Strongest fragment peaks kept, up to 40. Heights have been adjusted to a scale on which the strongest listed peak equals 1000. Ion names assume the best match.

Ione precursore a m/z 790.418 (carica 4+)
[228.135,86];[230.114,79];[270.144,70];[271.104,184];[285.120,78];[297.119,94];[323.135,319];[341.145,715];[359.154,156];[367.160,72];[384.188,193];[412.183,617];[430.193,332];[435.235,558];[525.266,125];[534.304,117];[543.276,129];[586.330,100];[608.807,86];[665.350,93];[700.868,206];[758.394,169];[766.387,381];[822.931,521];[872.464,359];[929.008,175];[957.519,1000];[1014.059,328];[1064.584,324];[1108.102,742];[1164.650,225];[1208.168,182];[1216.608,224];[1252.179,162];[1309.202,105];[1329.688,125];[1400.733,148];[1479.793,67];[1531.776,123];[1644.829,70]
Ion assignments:
228.135	int. IN
230.114	int. TQ
341.145	b3-H2O
359.154	b3
412.183	b4-H2O
430.193	b4
435.235	y3
525.266	b5-H2O
534.304	y4
543.276	b5
608.807	y10²⁺
665.350	y11²⁺
700.868	y12²⁺
758.394	y6
766.387	y13²⁺
822.931	y14²⁺
872.464	y15²⁺
929.008	y16²⁺
957.519	y17²⁺
1014.059	y18²⁺
1064.584	y19²⁺
1108.102	y20²⁺
1164.650	y21²⁺
1208.168	y22²⁺
1216.608	y10
1329.688	y11
1400.733	y12
1531.776	y13
First choice: ETQAINSSLSTLGLVIMALSNKESHVPYR
How sure: 99%
Modifications: none | Elemental formula: C137H228N38O45S | Calculated mass: 3157.6441 Da | Explained intensity: 85% | Bonds covered: 19 of 28 | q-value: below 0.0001 | Residues whose order the peaks leave open: E1-Q3, N6-S7, S20-E23, S24-H25, P27-R29

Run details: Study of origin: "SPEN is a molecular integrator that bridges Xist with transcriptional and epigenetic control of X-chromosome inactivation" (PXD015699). The specimen is from Mus musculus. Conditions of this sample: material: nuclear extract; extract: GFP-trap immunoprecipitate. The digest was prepared with trypsin. Instrument: Q Exactive HF-X (fragmentation by HCD).